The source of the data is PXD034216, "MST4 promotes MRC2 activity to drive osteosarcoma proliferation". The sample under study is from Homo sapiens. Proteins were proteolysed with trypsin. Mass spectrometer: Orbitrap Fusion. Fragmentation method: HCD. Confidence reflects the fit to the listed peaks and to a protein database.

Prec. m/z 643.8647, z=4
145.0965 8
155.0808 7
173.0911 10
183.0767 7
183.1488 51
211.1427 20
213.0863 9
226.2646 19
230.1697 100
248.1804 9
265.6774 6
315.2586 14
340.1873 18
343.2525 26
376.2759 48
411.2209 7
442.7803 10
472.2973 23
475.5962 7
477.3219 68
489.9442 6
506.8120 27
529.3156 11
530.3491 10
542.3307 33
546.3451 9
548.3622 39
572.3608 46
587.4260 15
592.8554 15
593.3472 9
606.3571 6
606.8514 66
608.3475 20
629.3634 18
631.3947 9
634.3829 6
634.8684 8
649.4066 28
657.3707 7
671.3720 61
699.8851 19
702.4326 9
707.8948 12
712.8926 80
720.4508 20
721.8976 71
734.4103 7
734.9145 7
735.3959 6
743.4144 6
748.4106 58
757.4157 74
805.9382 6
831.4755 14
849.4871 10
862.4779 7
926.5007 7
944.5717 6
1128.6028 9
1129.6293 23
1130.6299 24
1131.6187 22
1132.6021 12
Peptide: [TMT6plex]-K[TMT6plex]PAEQAEETAPIEATATK[TMT6plex]
Posterior probability: 99%
Calculated mass: 2571.4364 Da; Share of listed intensity explained: 69%; Backbone bonds with an ion: 15 of 17; Taxon: Homo sapiens; Measured neutral mass: 2571.430 Da
Annotation: y1+ at 376.2759; y2+ at 477.3219; y3+ at 548.3622; y4+ at 649.4066; y5+ at 720.4508; y6+ at 849.4871; b1+ at 587.4260; b4++ at 442.7803; b5++ at 506.8120; b6++ at 542.3307; b7++ at 606.8514; b8++ at 671.3720; b9++ at 721.8976; b10++ at 757.4157; b11++ at 805.9382; b12++ at 862.4779; y3-H2O+ at 530.3491; y3-H2O++ at 265.6774; y4-H2O+ at 631.3947; y5-H2O+ at 702.4326; y6-H2O+ at 831.4755; b9-H2O++ at 712.8926; b10-H2O++ at 748.4106; int TA-CO at 145.0965; int TA-H2O at 155.0808; int TA at 173.0911; int PI-CO at 183.1488; int PI at 211.1427; int PIE at 340.1873; int APIE at 411.2209; whole tag at 230.1697